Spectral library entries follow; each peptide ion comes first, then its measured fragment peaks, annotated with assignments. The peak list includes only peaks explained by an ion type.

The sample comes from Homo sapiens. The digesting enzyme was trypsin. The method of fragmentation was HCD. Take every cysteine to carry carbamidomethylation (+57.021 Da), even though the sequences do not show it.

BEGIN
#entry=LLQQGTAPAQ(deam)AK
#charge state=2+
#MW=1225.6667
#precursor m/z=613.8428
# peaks
{129.103, 0.14} (y1-H2O)
{147.113, 0.09} (y1)
{169.098, 0.08} (internal-AP)
{199.182, 0.60} (a2)
{218.152, 0.23} (y2)
{227.177, 0.24} (b2)
{242.151, 0.17} (internal-LQ)
{257.126, 0.17} (internal-QQ)
{298.141, 0.12} (internal-PAQ(deam))
{329.184, 0.07} (y3-H2O)
{347.196, 0.07} (y3)
{355.236, 0.19} (b3)
{369.180, 0.12} (internal-APAQ(deam))
{491.755, 0.73} (y10-H2O 2+)
{500.760, 0.06} (y10 2+)
{515.286, 0.94} (y5)
{586.324, 0.34} (y6)
{687.370, 0.28} (y7)
{726.384, 0.07} (y8-H2O)
{744.394, 1.00} (y8)
{854.442, 0.23} (y9-H2O)
{855.428, 0.48} (y9-NH3)
{872.452, 0.35} (y9)
{982.497, 0.12} (y10-H2O)
{983.488, 0.38} (y10-NH3)
{1000.517, 0.19} (y10)
END
Assignment confidence: firm, 99%

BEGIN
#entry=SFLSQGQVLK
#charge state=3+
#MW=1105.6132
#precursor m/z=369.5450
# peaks
{101.071, 0.14} (imm. Q)
{120.081, 0.65} (imm. F)
{129.102, 0.32} (y1-H2O)
{130.086, 0.27} (y1-NH3)
{147.113, 0.49} (y1)
{158.092, 0.04} (internal-QG-CO)
{173.129, 0.07} (internal-LS-CO)
{183.113, 0.10} (internal-LS-H2O)
{186.087, 0.25} (internal-QG)
{201.123, 0.30} (internal-LS)
{207.113, 1.00} (a2)
{216.098, 0.06} (internal-SQ)
{235.108, 0.54} (b2)
{242.186, 0.05} (y2-H2O)
{260.197, 0.37} (y2)
{273.120, 0.05} (internal-SQG)
{285.156, 0.12} (internal-GQV)
{330.181, 0.05} (b3-H2O)
{348.192, 0.20} (b3)
{359.265, 0.19} (y3)
{417.214, 0.09} (b4-H2O)
{435.225, 0.08} (b4)
{470.297, 0.13} (y4-NH3)
{527.318, 0.05} (y5-NH3)
{544.345, 0.18} (y5)
{655.377, 0.06} (y6-NH3)
{759.436, 0.07} (y7)
END
Assignment confidence: firm, 99%

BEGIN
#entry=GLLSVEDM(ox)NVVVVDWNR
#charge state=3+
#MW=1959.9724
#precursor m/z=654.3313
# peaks
{143.118, 0.24} (a2)
{171.113, 0.16} (b2)
{175.119, 0.05} (y1)
{272.135, 0.05} (y2-NH3)
{284.197, 0.14} (b3)
{353.215, 0.05} (b4-H2O)
{475.242, 0.42} (y3)
{590.269, 0.42} (y4)
{689.338, 0.50} (y5)
{788.406, 1.00} (y6)
{887.474, 0.76} (y7)
{975.448, 0.07} (b9)
{1074.522, 0.07} (b10)
{1345.622, 0.05} (y11-NH3)
END
Assignment confidence: firm, 99%

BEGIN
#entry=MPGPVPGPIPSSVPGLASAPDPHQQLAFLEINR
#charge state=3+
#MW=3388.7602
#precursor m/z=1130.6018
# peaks
{155.083, 0.05} (internal-PG)
{175.121, 0.04} (y1)
{235.120, 0.22} (internal-PH)
{268.167, 0.05} (internal-GPI)
{339.204, 0.11} (internal-PGLA)
{363.181, 0.08} (internal-PHQ)
{365.220, 0.09} (internal-PGPI)
{402.248, 0.13} (y3)
{426.240, 0.04} (internal-PGLAS)
{531.292, 0.09} (y4)
{644.377, 0.11} (y5)
{684.876, 0.12} (y11 2+)
{724.895, 0.11} (y12-NH3 2+)
{733.403, 1.00} (y12 2+)
{791.449, 0.12} (y6)
{839.443, 0.32} (y14 2+)
{862.490, 0.15} (y7)
{874.951, 0.10} (y15 2+)
{918.485, 0.09} (y16 2+)
{975.566, 0.12} (y8)
{1087.587, 0.16} (y20 2+)
{1103.625, 0.19} (y9)
{1124.609, 0.18} (precursor-H2O 3+)
{1124.922, 0.11} (precursor-NH3 3+)
{1231.675, 0.22} (y10)
{1264.159, 0.04} (y24-NH3 2+)
{1454.776, 0.03} (y28 2+)
{1455.284, 0.10} (y28 2+ 13C)
{1465.798, 0.30} (y12)
{1494.766, 0.03} (b30 2+)
{1552.824, 0.04} (y30 2+)
{1677.882, 0.25} (y14)
END
Assignment confidence: firm, 99%